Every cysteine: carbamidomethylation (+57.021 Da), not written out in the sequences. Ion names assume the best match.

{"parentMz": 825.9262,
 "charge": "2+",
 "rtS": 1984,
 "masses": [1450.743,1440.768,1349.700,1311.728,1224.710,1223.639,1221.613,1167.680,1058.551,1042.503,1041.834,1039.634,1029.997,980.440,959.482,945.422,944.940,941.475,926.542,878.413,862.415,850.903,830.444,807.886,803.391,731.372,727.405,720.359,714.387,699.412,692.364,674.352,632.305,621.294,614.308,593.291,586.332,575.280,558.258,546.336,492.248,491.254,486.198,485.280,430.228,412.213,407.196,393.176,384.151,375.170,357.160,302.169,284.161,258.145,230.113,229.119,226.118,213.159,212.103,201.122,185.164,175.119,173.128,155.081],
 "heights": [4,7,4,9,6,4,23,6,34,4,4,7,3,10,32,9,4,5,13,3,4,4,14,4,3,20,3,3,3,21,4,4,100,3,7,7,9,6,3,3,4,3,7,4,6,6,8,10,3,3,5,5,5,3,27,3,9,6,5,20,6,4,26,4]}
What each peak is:
mz,ion
173.128,a2
201.122,b2
212.103,int(TQ-H2O)
226.118,int(PQ)
229.119,int(VE)
230.113,int(TQ)
258.145,y2-H2O
284.161,b3-H2O
302.169,b3
357.160,int(PQM)
393.176,int(TQY)
407.196,y3
412.213,b4-H2O
430.228,b4
486.198,int(PQME)
575.280,b5-H2O
593.291,b5
632.305,y5
674.352,b6-H2O
692.364,b6
731.372,y6
803.391,b7-H2O
830.444,y7
941.475,y8-H2O
959.482,y8
1058.551,y9
1221.613,y10
Leading candidate: SITQYVEVVPQMEK (0.99)
Elemental formula: C73H119N17O24S; Cleavages seen: 9 of 13; Precursor neutral mass: 1649.838 Da; Order not fixed by the main ion series: S1-I2, P10-Q11, M12-K14

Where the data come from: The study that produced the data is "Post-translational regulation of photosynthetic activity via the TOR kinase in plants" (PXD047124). The sample was obtained from Nicotiana benthamiana. Agroinfiltrated leaves; biotin-labelled proteins enriched on streptavidin beads, or GFP-fusions immunoprecipitated with anti-GFP nanobody beads; on-bead or S-trap trypsin digestion; C18 nanoLC, Q Exactive Plus positive mode, top-10 DDA. Recorded for this sample: material: leaf; treatment: vehicle (DMSO). For digestion, trypsin was used. Peptides were fragmented with HCD.